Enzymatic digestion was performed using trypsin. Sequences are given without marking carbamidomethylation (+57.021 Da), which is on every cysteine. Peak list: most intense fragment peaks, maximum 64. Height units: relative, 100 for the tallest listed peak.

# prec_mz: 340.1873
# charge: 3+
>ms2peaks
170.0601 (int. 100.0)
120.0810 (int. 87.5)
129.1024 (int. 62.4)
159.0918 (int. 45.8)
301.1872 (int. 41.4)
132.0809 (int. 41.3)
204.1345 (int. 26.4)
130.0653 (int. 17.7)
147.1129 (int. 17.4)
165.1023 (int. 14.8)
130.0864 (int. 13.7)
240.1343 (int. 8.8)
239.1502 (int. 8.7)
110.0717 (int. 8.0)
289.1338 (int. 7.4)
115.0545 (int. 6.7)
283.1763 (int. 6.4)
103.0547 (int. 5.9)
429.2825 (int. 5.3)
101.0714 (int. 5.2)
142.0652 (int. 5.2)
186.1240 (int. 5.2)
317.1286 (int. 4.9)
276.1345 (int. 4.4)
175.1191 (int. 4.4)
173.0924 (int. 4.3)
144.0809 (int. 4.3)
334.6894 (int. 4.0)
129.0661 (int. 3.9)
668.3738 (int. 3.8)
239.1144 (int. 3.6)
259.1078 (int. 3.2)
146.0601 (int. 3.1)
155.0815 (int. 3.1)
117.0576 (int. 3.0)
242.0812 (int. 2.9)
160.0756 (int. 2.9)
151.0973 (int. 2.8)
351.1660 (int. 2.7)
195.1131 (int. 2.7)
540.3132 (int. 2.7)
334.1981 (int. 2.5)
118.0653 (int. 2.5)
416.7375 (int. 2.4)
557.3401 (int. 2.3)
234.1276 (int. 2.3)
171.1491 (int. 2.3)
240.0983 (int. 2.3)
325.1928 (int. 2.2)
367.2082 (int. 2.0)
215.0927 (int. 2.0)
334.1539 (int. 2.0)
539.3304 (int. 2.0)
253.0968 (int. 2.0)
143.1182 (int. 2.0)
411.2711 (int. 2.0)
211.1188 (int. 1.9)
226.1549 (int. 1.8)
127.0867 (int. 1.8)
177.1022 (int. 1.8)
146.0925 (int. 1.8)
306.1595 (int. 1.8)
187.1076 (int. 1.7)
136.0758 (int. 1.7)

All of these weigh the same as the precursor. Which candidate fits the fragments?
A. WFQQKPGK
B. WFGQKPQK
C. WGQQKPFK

The answer is A. Matched fragment ions of the b and y series: 8 for A, 3 for B and 2 for C.

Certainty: confident
Peaks accounted for: 101.0714 is imm. Q | 120.0810 is imm. F | 129.1024 is y1-H2O+ | 130.0864 is y1-NH3+ | 147.1129 is y1+ | 151.0973 is y3++ | 159.0918 is imm. W | 186.1240 is y2-H2O+ | 187.1076 is y2-NH3+ | 204.1345 is y2+ | 283.1763 is y3-H2O+ | 301.1872 is y3+ | 306.1595 is a2+ | 334.1539 is b2+ | 334.6894 is y6-NH3++ | 411.2711 is y4-H2O+ | 416.7375 is y7++ | 429.2825 is y4+ | 540.3132 is y5-NH3+ | 557.3401 is y5+ | 668.3738 is y6-NH3+